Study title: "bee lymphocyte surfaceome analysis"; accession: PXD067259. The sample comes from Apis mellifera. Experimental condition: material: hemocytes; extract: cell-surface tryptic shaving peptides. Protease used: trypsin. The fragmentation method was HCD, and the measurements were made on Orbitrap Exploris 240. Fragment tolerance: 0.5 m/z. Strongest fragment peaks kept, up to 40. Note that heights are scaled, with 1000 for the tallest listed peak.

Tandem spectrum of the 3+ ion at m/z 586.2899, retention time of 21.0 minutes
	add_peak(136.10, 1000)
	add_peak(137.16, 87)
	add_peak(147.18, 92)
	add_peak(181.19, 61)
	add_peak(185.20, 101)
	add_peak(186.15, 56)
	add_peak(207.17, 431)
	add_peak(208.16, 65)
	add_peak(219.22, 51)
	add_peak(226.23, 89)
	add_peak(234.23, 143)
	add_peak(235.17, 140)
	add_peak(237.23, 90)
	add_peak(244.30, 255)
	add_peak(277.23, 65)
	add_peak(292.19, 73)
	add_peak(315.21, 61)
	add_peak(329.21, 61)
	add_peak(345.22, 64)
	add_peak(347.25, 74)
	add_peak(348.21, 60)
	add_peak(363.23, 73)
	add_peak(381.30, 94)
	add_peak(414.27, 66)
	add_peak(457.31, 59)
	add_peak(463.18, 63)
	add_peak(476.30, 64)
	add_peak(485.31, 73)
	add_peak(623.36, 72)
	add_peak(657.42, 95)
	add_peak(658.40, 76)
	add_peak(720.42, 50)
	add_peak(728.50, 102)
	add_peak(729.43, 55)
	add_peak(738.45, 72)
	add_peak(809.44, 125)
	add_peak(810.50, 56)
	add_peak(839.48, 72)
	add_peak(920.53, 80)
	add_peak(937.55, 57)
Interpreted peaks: 147.18 y1 +K; 381.30 y3 +HP; 657.42 y5 +YI; 728.50 y6 +A; 345.22 b3 +DKT; 738.45 b6 +EYT; 363.23 y3-H2O; 476.30 y4-H2O; 839.48 y7-NH3; 457.31 b4-NH3; 720.42 b6-H2O; 623.36 b10-H2O++; 226.23 b2-H2O or y2-H2O; 244.30 y2 or b2; 136.10 Y immonium; 729.43 y6 M+1
Matches:
  DKTEYTYQAYIHPK (0.99)
Theoretical neutral mass: 1755.8468 Da; Bonds covered: 6 of 13; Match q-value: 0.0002; Protein: Apolipophorins (LOC408961, A0A7M7SQ18); Species: Apis mellifera; Measured neutral mass: 1755.848 Da; Order not shown by the fragments: D1-T3, E4-T6, Y7-Q8, Y10-I11, H12-P13